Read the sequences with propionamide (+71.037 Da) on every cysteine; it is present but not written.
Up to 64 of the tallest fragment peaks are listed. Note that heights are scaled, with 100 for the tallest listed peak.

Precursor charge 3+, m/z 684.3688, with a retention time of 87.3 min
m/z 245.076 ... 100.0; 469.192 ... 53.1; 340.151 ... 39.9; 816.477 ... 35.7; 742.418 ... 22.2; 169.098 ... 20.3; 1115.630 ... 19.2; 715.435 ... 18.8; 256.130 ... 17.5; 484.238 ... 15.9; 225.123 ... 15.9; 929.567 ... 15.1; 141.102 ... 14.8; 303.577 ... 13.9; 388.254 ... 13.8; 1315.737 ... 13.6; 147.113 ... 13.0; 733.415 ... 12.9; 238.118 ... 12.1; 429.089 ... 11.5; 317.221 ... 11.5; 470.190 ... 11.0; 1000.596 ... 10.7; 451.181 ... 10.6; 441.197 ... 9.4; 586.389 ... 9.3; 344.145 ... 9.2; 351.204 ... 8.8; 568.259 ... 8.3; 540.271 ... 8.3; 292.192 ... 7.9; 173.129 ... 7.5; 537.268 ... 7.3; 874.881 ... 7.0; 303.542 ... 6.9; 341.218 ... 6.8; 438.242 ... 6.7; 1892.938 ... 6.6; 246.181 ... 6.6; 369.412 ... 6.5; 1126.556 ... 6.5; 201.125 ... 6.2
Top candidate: [Gln->pyro-Glu]-QLDEVPASIDALTEVVAAVK
Confidence in the match: almost certain
Mods: cyclisation to pyroglutamate on the N-terminus; Theoretical neutral mass: 2050.0834 Da; Precursor mass error: +0.6 ppm; Share of listed intensity explained: 83%; Bonds covered: 15 of 19; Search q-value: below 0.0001; Protein: 2-Hydroxyacid oxidase 2 (HAO2, Q3ZBW2); Position in protein: 252-271; Organism: Bos taurus; Observed mass: 2050.085 Da
Ion assignments: 141.102: int. PA-28 | 147.113: y1 | 169.098: int. PA | 173.129: int. SI-28 | 201.125: int. SI | 225.123: b2 | 238.118: int. PAS-18 | 245.076: int. DE | 246.181: y2 | 256.130: int. PAS | 317.221: y3 | 340.151: b3 | 341.218: int. VVAA | 344.145: int. DEV | 388.254: y4 | 441.197: a4 | 451.181: b4-18 | 469.192: b4 | 484.238: int. PASID | 568.259: b5 | 586.389: y6 | 715.435: y7 | 733.415: y15-18^2+ | 742.418: y15^2+ | 816.477: y8 | 929.567: y9 | 1000.596: y10 | 1115.630: y11 | 1315.737: y13

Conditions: The biological material was derived from Bos taurus. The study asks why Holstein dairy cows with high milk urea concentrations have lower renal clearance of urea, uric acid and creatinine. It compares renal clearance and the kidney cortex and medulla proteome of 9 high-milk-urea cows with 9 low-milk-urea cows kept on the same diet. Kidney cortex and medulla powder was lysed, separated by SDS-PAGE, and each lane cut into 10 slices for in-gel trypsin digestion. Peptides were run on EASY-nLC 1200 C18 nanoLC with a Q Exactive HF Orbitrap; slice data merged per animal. Recorded for this sample: strain: German Holstein; material: kidney cortex and medulla; medium: total mixed ration, 15% crude protein. Digestion was done with trypsin. Instrument | Q Exactive HF.